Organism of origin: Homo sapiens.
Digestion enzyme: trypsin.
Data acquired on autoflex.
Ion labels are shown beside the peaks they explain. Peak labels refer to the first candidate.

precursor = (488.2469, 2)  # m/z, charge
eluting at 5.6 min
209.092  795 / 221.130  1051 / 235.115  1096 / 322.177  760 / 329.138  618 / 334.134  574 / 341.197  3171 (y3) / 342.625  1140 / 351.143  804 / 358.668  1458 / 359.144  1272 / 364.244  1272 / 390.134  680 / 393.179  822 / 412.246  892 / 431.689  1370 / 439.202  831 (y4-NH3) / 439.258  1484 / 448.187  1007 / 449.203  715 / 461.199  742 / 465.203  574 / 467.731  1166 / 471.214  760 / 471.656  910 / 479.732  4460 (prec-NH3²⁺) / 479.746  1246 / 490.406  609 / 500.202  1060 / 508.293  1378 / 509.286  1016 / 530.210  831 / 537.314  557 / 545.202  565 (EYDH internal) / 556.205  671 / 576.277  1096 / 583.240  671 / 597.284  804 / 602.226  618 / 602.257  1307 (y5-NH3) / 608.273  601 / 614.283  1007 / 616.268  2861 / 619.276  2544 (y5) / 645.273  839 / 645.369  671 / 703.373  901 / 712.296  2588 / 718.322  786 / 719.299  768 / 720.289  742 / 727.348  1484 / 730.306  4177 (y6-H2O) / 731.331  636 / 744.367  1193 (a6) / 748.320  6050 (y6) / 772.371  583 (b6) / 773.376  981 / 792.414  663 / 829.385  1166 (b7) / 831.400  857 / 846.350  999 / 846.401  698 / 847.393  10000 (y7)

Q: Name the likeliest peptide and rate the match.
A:
1. KVEYDHGK - 99%